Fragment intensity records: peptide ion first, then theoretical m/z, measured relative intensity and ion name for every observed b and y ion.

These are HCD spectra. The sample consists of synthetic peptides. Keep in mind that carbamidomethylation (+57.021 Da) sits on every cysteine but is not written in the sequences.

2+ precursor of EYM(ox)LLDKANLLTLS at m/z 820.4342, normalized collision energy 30
1207.6028 <92%> "b10"
1094.5187 <100%> "b9"
980.4758 <36%> "b8"
974.5517 <37%> "y9"
711.3708 <61%> "b12^2"
604.3050 <36%> "b10^2"
553.2327 <65%> "b4"
547.7630 <61%> "b9^2"
440.1486 <85%> "b3"
219.1339 <100%> "y2"

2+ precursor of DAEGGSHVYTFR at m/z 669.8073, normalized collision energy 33
1023.5007 <66%> "y9"
966.4792 <20%> "y8"
916.3795 <10%> "b9"
909.4577 <26%> "y7"
822.4257 <37%> "y6"
685.3668 <64%> "y5"
654.2478 <29%> "b7"
612.2938 <39%> "y11^2"
586.2984 <100%> "y4"
576.7753 <59%> "y10^2"
512.2540 <73%> "y9^2"
483.7432 <13%> "y8^2"
455.2325 <23%> "y7^2"
423.2350 <27%> "y3"
411.7165 <34%> "y6^2"
373.1354 <6%> "b4"
322.1874 <11%> "y2"
316.1139 <10%> "b3"
187.0713 <69%> "b2"
175.1190 <60%> "y1"

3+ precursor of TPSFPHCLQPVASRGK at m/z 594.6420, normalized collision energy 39
1252.6580 <4%> "y11"
1115.5990 <12%> "y10"
955.5684 <8%> "y9"
842.4843 <14%> "y8"
714.4257 <100%> "y7"
675.3589 <10%> "y12^2"
617.3729 <15%> "y6"
530.2609 <4%> "b5"
518.3045 <34%> "y5"
447.2674 <6%> "y4"
414.1789 <7%> "b7^2"
360.2354 <4%> "y3"
286.1397 <9%> "b3"
204.1343 <7%> "y2"
199.1077 <25%> "b2"
147.1128 <50%> "y1"

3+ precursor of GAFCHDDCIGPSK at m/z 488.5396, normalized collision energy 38
1028.4465 <13%> "y9"
963.3083 <5%> "b8"
891.3876 <21%> "y8"
803.2777 <5%> "b7"
776.3607 <9%> "y7"
668.2764 <5%> "y11^2"
661.3338 <10%> "y6"
594.7422 <14%> "y10^2"
573.2238 <2%> "b5"
514.7269 <29%> "y9^2"
501.3031 <14%> "y5"
388.2191 <100%> "y4"
331.1976 <40%> "y3"
234.1448 <24%> "y2"
166.1024 <4%> "y3^2"
147.1128 <34%> "y1"
129.0659 <28%> "b2"

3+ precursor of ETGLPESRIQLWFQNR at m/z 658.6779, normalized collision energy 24
1224.6583 <1%> "b11"
991.5108 <1%> "y7"
983.5156 <1%> "b9"
922.9919 <1%> "y15^2"
872.4681 <11%> "y14^2"
863.4523 <1%> "y6"
843.9573 <1%> "y13^2"
787.4153 <100%> "y12^2"
779.4066 <2%> "b13^2"
750.3682 <2%> "y5"
738.8890 <2%> "y11^2"
705.8724 <1%> "b12^2"
674.3677 <5%> "y10^2"
630.8516 <1%> "y9^2"
612.8328 <1%> "b11^2"
564.2889 <2%> "y4"
556.2908 <1%> "b10^2"
552.8011 <1%> "y8^2"
432.2298 <1%> "y6^2"
417.2205 <1%> "y3"
401.2031 <4%> "b4"
375.6877 <1%> "y5^2"
289.1619 <1%> "y2"
288.1190 <6%> "b3"
231.0975 <2%> "b2"
175.1190 <1%> "y1"

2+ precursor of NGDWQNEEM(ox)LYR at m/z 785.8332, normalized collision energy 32
1399.5947 <4%> "y10"
1284.5677 <22%> "y9"
1098.4884 <54%> "y8"
970.4299 <100%> "y7"
856.3869 <37%> "y6"
844.3220 <3%> "b7"
727.3444 <38%> "y5"
715.2794 <3%> "b6"
642.7875 <6%> "y9^2"
601.2365 <10%> "b5"
598.3018 <23%> "y4"
473.1779 <21%> "b4"
451.2664 <35%> "y3"
338.1823 <52%> "y2"
287.0986 <85%> "b3"
175.1190 <52%> "y1"
172.0717 <72%> "b2"

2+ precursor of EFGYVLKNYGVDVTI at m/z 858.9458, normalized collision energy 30
1484.7421 <8%> "b13"
1385.6736 <31%> "b12"
1270.6466 <7%> "b11"
1220.6885 <5%> "y11"
1171.5782 <8%> "b10"
1121.6201 <7%> "y10"
1114.5568 <9%> "b9"
1008.5360 <10%> "y9"
951.4935 <6%> "b8"
837.4505 <5%> "b7"
793.3985 <7%> "b14^2"
709.3555 <10%> "b6"
693.3405 <16%> "b12^2"
596.2715 <17%> "b5"
586.2928 <6%> "b10^2"
497.2031 <16%> "b4"
334.1397 <18%> "b3"
332.2180 <5%> "y3"
277.1183 <13%> "b2"
233.1496 <100%> "y2"
132.1019 <8%> "y1"

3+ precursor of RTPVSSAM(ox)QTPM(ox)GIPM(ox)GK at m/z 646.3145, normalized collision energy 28
1075.5200 <36%> "b10"
974.4724 <14%> "b9"
963.4638 <10%> "y9"
862.4161 <100%> "y8"
846.4138 <30%> "b8"
765.3633 <9%> "y7"
745.3605 <5%> "b14^2"
699.3784 <39%> "b7"
688.8185 <8%> "b13^2"
660.3077 <5%> "b12^2"
628.3413 <17%> "b6"
619.7825 <2%> "y11^2"
618.3279 <16%> "y6"
561.3065 <2%> "y5"
541.3093 <8%> "b5"
538.2637 <55%> "b10^2"
487.7398 <9%> "b9^2"
482.2355 <9%> "y9^2"
454.2773 <20%> "b4"
448.2224 <83%> "y4"
431.7117 <72%> "y8^2"
423.7105 <18%> "b8^2"
351.1697 <2%> "y3"
350.1928 <5%> "b7^2"
258.1561 <7%> "b2"
204.1343 <7%> "y2"
147.1128 <6%> "y1"

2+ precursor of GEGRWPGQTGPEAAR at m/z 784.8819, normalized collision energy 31
1252.5706 <15%> "b12"
1169.5698 <8%> "y11"
983.4905 <33%> "y10"
691.8499 <100%> "y13^2"
586.2732 <7%> "b5"
585.2885 <5%> "y11^2"
400.1939 <19%> "b4"
317.1932 <22%> "y3"
244.0928 <4%> "b3"
175.1190 <27%> "y1"